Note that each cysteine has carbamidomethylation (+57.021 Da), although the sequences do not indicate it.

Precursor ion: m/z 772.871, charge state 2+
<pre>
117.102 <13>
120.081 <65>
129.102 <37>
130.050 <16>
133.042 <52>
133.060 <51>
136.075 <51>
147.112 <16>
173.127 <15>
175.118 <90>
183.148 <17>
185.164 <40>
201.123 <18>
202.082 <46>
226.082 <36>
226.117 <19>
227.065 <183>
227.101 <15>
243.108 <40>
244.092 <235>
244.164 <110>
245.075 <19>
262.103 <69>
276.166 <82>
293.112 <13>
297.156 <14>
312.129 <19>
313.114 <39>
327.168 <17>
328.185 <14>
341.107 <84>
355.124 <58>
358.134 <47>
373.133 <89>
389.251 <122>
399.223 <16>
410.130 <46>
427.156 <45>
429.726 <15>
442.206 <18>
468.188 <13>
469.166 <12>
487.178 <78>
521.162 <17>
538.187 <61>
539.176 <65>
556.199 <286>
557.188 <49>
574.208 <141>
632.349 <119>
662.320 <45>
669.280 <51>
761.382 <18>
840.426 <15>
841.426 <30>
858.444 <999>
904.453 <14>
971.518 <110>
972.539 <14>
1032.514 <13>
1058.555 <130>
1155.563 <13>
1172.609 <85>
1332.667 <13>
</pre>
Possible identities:
#1 (+42.01)-SDQNSLPEGWITR - 99%
Modified residues: acetylation on the N-terminus; Explained intensity: 74%; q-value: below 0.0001; Source protein: Peptidyl-prolyl cis-trans isomerase (TRIADDRAFT_21648, B3RP35); Residues: 2-14; Precursor neutral mass: 1543.727 Da; Order not shown by the fragments: G9-W10
What each peak is: b1 = 130.050; int(SL-28) = 173.127; y1 = 175.118; int(SL) = 201.123; int(NS) = 202.082; b2-18 = 227.065; int(PE) = 227.101; int(QN) = 243.108; int(DQ) = 244.092; b2 = 245.075; y2 = 276.166; b3-18 = 355.124; int(DQN) = 358.134; b3 = 373.133; y3 = 389.251; y7^2 = 429.726; b4-18 = 469.166; b4 = 487.178; b5-18 = 556.199; b5-17 = 557.188; b5 = 574.208; y5 = 632.349; b6-18 = 669.280; y6 = 761.382; y7-18 = 840.426; y7-17 = 841.426; y7 = 858.444; y8 = 971.518; y9 = 1058.555; y10-17 = 1155.563; y10 = 1172.609

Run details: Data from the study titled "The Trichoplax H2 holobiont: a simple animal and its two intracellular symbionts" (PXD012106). Biological source: Trichoplax sp. H2. Enzyme: trypsin. How were the spectra acquired? On Q Exactive, using HCD.